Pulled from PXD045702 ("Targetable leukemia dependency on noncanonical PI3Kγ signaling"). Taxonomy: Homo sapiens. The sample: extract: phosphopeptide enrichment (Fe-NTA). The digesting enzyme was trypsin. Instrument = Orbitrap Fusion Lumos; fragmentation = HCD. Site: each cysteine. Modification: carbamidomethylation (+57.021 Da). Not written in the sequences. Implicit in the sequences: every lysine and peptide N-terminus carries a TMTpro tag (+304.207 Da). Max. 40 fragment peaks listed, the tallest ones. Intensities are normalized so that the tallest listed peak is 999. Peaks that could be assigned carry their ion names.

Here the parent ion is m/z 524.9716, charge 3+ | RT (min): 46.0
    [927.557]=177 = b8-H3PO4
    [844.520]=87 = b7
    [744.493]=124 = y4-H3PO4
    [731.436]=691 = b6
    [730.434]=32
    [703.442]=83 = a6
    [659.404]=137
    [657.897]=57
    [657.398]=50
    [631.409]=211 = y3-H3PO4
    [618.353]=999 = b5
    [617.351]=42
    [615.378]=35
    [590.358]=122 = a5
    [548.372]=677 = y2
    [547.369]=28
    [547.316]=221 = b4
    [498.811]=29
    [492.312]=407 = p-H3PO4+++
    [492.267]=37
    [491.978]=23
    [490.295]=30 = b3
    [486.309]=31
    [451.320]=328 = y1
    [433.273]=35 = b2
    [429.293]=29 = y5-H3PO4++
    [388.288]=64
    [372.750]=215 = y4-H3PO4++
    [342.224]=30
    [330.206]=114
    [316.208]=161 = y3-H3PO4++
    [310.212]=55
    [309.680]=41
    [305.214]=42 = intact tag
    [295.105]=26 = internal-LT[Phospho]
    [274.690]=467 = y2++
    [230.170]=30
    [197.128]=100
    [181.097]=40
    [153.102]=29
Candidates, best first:
  GAGGALLT[Phospho]PK: 99%
Chemical formula: C55[13C]14H120N13[15N]4O21P; Calculated mass: 1571.8933 Da; Mass error: -0.2 ppm; Intensity explained: 84%; Backbone bonds with an ion: 8 of 9; Species: Homo sapiens; Precursor neutral mass: 1571.893 Da; Order taken from the database: G1-A2